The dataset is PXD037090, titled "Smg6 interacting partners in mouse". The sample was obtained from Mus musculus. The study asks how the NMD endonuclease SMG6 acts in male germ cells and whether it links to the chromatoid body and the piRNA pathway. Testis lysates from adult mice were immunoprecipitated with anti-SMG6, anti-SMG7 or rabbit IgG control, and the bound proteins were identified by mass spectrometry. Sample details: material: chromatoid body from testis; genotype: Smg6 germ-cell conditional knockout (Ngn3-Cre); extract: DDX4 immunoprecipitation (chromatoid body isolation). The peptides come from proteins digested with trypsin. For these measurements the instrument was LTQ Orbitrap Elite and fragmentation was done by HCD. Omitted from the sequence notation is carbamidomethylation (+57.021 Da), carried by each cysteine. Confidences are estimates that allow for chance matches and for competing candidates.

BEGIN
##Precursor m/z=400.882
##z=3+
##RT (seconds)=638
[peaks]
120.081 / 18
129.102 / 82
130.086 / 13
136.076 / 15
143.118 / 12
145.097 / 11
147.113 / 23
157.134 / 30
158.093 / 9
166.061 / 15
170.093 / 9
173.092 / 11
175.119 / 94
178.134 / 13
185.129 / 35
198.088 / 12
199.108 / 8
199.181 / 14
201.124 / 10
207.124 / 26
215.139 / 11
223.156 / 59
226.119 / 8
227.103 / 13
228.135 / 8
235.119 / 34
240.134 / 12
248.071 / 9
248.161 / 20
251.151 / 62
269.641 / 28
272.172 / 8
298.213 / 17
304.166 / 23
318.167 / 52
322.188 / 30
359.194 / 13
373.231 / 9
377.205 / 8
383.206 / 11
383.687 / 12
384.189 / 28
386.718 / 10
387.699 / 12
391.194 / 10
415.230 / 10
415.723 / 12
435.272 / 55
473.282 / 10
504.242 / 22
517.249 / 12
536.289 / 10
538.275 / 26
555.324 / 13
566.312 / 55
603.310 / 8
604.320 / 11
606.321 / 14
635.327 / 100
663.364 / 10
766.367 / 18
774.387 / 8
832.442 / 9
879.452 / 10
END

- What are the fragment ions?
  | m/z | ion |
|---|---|
| 175.119 | y1 +R |
| 304.166 | y2 +E |
| 538.275 | y4 +HP |
| 269.641 | y4²⁺ |
| 635.327 | y5 +P |
| 318.167 | y5²⁺ |
| 766.367 | y6 +M |
| 383.687 | y6²⁺ |
| 879.452 | y7 +L |
| 251.151 | b2 +HL |
| 322.188 | b3 +A |
| 435.272 | b4 +L |
| 566.312 | b5 +M |
| 663.364 | b6 +P |
| 158.093 | y1-NH3 |
| 383.206 | y3-H2O |
| 384.189 | y3-NH3 |
| 223.156 | a2 |
| 157.134 | int LA-CO |
| 185.129 | int LA |
| 199.108 | int PE-CO |
| 207.124 | int PH-CO |
| 227.103 | int PE |
| 235.119 | int PH |
| 298.213 | int LAL |

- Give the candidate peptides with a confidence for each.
  HLALMPHPER
Estimated confidence: firm

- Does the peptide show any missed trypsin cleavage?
  It has none.